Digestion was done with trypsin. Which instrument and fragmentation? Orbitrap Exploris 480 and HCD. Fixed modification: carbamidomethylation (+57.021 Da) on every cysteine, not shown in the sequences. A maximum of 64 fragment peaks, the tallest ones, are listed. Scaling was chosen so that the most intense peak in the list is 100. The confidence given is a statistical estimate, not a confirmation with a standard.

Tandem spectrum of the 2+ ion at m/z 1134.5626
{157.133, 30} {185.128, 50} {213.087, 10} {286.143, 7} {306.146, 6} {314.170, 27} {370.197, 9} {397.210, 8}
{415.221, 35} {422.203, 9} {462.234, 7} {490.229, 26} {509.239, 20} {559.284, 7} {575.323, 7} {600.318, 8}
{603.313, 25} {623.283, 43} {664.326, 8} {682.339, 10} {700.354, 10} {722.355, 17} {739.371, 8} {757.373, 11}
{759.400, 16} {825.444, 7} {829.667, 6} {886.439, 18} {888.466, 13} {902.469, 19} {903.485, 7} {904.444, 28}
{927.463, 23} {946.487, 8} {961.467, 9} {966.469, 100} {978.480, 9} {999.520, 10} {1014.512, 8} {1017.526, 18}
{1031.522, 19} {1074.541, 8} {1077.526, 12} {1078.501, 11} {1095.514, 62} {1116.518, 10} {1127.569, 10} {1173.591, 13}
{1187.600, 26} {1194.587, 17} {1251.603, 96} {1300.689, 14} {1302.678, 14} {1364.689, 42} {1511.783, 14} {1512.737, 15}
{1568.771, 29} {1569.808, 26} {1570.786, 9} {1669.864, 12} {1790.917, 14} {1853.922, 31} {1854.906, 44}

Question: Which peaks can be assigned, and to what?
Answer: 422.203 -> y3 | 509.239 -> y4 | 623.283 -> y5 | 722.355 -> y6 | 966.469 -> y8 | 1095.514 -> y9 | 1194.587 -> y10 | 1251.603 -> y11 | 1364.689 -> y12 | 1511.783 -> y13 | 1568.771 -> y14 | 1853.922 -> y17 | 927.463 -> y17 2+ | 185.128 -> b2 | 314.170 -> b3 | 415.221 -> b4 | 700.354 -> b7 | 757.373 -> b8 | 904.444 -> b9 | 1017.526 -> b10 | 1074.541 -> b11 | 1302.678 -> b13 | 559.284 -> y5-CH4SO | 902.469 -> y8-CH4SO | 1031.522 -> y9-CH4SO | 1078.501 -> y9-NH3 | 1187.600 -> y11-CH4SO | 1300.689 -> y12-CH4SO | 397.210 -> b4-H2O | 682.339 -> b7-H2O | 739.371 -> b8-H2O | 886.439 -> b9-H2O | 999.520 -> b10-H2O | 157.133 -> a2 | 286.143 -> internal TPS | 306.146 -> internal TGF | 490.229 -> internal PSTGF | 603.313 -> internal PSTGFI

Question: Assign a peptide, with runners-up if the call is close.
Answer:
  ALETPSTGFIGVEPFVNSM[Oxidation]QK (confidence 0.99)

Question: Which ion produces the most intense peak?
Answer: For m/z 966.469, the assignment is y8: the last 8 residues (PFVNSMQK), charge 1+.

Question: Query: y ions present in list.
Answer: y3, y4, y5, y6, y8, y9, y10, y11, y12, y13, y14 and y17.